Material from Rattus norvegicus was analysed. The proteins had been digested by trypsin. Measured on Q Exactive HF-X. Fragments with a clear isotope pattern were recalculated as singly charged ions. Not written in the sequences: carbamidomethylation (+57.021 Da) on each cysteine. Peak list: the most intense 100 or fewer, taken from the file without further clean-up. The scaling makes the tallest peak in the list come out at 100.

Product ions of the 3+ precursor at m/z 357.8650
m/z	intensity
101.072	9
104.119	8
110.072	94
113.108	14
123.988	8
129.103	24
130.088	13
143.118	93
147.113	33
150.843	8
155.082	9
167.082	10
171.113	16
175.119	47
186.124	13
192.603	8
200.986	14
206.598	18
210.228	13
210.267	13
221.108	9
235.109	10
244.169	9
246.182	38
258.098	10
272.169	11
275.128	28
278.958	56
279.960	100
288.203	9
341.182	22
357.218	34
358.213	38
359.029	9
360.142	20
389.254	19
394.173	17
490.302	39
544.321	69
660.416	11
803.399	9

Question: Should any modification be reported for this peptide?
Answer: Nope.

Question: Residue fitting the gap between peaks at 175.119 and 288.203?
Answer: Spacing 113.084 -> leucine or isoleucine (L/I), residue mass 113.084.

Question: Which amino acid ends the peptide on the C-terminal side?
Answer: It is arginine (R).

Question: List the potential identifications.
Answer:
1. HHHGITTIR (prob. 0.99)

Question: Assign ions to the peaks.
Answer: y1 175.119; y2 288.203; y3 389.254; y4 490.302; y6 660.416; b2 275.128; b3(2+) 206.598; b4(2+) 235.109; y3-H2O(2+) 186.124; b3-H2O 394.173; imm(H) 110.072

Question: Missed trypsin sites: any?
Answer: No missed cleavages.

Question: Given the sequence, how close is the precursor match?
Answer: The mass error is -0.2 ppm, as the calculated m/z is 357.8651.

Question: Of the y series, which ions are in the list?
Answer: y1, y2, y3, y4 and y6.

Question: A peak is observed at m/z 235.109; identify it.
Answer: The signal at m/z 235.109 is annotated b4(2+): the first 4 residues (HHHG), charge 2+.